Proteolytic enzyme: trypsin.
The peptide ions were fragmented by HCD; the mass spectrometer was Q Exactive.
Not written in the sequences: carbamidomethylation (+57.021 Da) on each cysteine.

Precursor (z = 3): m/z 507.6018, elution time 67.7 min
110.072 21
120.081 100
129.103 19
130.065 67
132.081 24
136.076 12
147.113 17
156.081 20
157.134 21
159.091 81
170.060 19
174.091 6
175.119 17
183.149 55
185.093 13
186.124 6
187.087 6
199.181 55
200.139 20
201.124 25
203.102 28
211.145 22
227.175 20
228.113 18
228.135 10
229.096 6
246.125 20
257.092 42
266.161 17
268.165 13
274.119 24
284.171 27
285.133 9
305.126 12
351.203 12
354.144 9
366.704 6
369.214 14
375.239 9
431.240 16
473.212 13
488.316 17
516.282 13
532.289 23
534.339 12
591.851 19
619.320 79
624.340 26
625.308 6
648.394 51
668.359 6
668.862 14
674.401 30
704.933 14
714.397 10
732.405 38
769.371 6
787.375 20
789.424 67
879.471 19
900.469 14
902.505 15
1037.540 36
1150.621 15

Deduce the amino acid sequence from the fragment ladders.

The precursor, m/z 507.6018 with charge state 3+, has neutral mass 1519.784 Da.

y ions: C-terminus first, starting mass water plus a proton (19.018):
y1 147.113: +128.095 = K
y2 284.171: +137.058 = H
y3 431.240: +147.069 = F
y4 532.289: +101.049 = T
y5 619.320: +87.031 = S
y6 732.405: +113.085 = L/I
y7 879.471: +147.066 = F
y9 1037.540: +158.069 = a gap that may be A + S, or G + T (this step gives no order)
y10 1150.621: +113.081 = L/I
From: last y ion; to: whole peptide (MH+); difference: 370.17 = residues left unassigned

So far the sequence reads <370.17>L<158.069>FLSTFHK, with masses in place of the unread parts. Mass does not tell L from I, so L stands for either.

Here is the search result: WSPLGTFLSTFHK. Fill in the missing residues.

370.17 Da is WSP, whose residues add up to 370.164.
158.069 Da is GT, whose residues add up to 158.069.
Its calculated mass is 1519.782 Da, and the precursor gives 1519.784.

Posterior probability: 99%
Peak assignments:
147.113 y_1
284.171 y_2
431.240 y_3
532.289 y_4
619.320 y_5
732.405 y_6
366.704 y_6(2+)
879.471 y_7
1037.540 y_9
1150.621 y_10
624.340 y_11(2+)
274.119 b_2
129.103 y_1-H2O
266.161 y_2-H2O
714.397 y_6-H2O
246.125 a_2
268.165 internal-PLG
369.214 internal-PLGT
473.212 internal-STFH
516.282 internal-PLGTF
110.072 immonium H
120.081 immonium F
159.091 immonium W
Likely co-fragmented peptide: ILDWVTIR [z=2] - y_1 175.119, b_2 227.175, y_4 488.316, y_5 674.401, y_6 789.424, y_7 902.505